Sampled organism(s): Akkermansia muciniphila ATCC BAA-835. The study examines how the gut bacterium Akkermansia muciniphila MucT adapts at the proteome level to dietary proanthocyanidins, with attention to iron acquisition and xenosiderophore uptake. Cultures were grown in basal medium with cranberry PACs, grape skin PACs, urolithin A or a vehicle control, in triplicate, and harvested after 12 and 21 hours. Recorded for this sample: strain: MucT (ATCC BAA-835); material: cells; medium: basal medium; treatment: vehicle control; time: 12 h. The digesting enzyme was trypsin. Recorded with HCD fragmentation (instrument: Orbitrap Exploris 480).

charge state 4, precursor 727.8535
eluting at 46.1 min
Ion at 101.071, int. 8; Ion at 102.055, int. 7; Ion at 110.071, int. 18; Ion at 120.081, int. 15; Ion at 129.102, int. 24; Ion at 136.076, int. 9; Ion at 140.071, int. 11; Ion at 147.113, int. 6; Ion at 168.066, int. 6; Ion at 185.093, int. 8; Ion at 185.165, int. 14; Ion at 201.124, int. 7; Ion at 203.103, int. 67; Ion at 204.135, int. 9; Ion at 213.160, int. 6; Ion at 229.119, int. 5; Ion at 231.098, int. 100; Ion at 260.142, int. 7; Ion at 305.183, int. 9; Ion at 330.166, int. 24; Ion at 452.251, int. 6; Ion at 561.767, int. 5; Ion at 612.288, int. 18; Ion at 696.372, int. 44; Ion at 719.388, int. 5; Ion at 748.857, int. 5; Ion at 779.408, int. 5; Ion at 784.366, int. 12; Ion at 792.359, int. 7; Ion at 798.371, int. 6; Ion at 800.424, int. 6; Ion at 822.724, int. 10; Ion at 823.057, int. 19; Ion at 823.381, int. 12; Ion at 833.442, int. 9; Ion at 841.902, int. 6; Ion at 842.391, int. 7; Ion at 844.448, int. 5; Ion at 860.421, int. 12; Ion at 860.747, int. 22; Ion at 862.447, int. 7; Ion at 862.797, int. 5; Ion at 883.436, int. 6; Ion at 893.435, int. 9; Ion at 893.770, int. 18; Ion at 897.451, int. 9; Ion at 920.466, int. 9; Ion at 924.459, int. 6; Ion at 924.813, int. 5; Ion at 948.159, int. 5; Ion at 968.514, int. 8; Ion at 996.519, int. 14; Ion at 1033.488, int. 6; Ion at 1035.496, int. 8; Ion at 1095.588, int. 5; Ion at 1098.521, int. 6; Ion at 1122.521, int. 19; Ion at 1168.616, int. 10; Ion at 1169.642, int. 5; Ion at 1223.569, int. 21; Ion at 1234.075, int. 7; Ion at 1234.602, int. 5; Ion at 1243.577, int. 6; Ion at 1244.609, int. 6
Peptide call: TEVIDGVEHFVVSCGITSDSHPFFTGK
Confidence: confident
Chemical formula: C130H194N32O42S | Monoisotopic mass: 2907.3749 Da | Error: +3.4 ppm | Share of listed intensity explained: 71% | Protein: 50S ribosomal protein L31 (Amuc_1430, B2UKX9) | Position in protein: 52-78
Matched peaks: {"231.098": "b2", "203.103": "a2", "696.372": "y6", "330.166": "b3", "129.102": "y1-H2O", "1223.569": "y11", "823.057": "y23+++ iso1", "1122.521": "y10", "612.288": "y11++", "893.770": "y25+++ iso1", "110.071": "immonium H", "120.081": "immonium F", "185.165": "int(VI-CO)", "860.421": "y24+++", "784.366": "y22+++", "822.724": "y23+++", "305.183": "y3", "204.135": "y2", "833.442": "y7", "893.435": "y25+++", "920.466": "y8", "1035.496": "y9", "102.055": "immonium E", "792.359": "y15++", "201.124": "int(EV-CO)", "213.160": "int(VI)", "452.251": "y4", "147.113": "y1", "1033.488": "y19++", "841.902": "y16++", "561.767": "y10++", "229.119": "int(EV)", "748.857": "y14++"}